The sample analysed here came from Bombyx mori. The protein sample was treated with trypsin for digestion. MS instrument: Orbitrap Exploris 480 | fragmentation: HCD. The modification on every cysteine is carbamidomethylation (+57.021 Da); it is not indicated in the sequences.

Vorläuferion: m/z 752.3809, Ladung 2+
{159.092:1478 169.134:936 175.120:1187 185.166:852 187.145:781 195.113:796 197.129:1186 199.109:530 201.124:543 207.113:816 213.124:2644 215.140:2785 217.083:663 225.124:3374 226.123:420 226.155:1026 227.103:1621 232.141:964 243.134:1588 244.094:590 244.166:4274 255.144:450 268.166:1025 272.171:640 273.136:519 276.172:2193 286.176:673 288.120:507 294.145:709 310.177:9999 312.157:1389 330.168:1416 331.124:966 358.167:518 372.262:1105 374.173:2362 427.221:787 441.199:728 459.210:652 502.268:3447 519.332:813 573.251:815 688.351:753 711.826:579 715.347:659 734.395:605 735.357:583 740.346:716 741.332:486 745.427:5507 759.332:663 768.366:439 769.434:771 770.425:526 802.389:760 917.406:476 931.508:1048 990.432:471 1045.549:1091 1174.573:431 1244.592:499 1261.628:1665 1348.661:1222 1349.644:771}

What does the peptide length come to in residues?
Residues: 12.

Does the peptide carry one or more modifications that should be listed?
Yes, it carries acetylation on the N-terminus.

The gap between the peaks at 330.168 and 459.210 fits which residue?
The spacing comes out at 129.042. That corresponds to glutamate (E), residue mass 129.043.

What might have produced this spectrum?
[+42.0106]-ISSENWPEFKPK
Confidence in the match: very likely
Lower-ranked matches: none found

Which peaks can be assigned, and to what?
{"imm. W": 159.092, "int PE-CO": 199.109, "a2": 215.140, "int SE": 217.083, "b2-H2O": 225.124, "y2-H2O": 226.155, "int PE": 227.103, "b2": 243.134, "int EN": 244.094, "y2": 244.166, "int FK": 276.172, "b3-H2O": 312.157, "b3": 330.168, "int SEN": 331.124, "y3": 372.262, "int PEF": 374.173, "b4-H2O": 441.199, "b4": 459.210, "int PEFK": 502.268, "y4": 519.332, "b5": 573.251, "y6": 745.427, "b6": 759.332, "y7": 931.508, "y8": 1045.549, "y10-NH3": 1244.592, "y10": 1261.628, "y11": 1348.661}

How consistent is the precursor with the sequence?
Taking 752.3775 as the calculated m/z, the error equals +4.5 ppm.

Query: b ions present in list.
b2, b3, b4, b5 and b6.

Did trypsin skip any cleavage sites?
None.

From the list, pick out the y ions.
y2, y3, y4, y6, y7, y8, y10 and y11.